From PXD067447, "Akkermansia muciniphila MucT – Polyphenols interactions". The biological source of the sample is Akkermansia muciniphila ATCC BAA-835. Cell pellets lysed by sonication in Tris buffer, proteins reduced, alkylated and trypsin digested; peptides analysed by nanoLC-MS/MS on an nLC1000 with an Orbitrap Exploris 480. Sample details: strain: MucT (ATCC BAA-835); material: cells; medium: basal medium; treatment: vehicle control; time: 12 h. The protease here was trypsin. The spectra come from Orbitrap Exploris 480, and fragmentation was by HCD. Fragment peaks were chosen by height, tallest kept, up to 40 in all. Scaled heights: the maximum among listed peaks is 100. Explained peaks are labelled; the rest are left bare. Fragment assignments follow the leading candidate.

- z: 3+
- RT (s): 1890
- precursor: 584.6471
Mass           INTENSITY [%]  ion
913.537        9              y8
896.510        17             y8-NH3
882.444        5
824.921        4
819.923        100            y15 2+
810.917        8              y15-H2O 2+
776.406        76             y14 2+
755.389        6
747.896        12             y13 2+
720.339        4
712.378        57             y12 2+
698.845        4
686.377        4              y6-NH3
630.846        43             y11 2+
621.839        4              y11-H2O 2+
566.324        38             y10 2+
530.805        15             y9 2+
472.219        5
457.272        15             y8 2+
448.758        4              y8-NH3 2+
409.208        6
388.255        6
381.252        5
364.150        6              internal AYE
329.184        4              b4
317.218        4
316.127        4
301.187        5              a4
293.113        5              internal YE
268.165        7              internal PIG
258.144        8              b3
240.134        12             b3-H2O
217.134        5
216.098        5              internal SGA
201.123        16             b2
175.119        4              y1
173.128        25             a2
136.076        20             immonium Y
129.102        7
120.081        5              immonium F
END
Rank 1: ISGAYEAFPIGARFPR, almost certain, 99%
Theoretical neutral mass: 1750.9155 Da
Precursor error: +2.3 ppm
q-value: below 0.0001
From protein: Phospholipid/glycerol acyltransferase (Amuc_0595, B2UPF5)
Protein positions: 144-159
Neutral mass: 1750.919 Da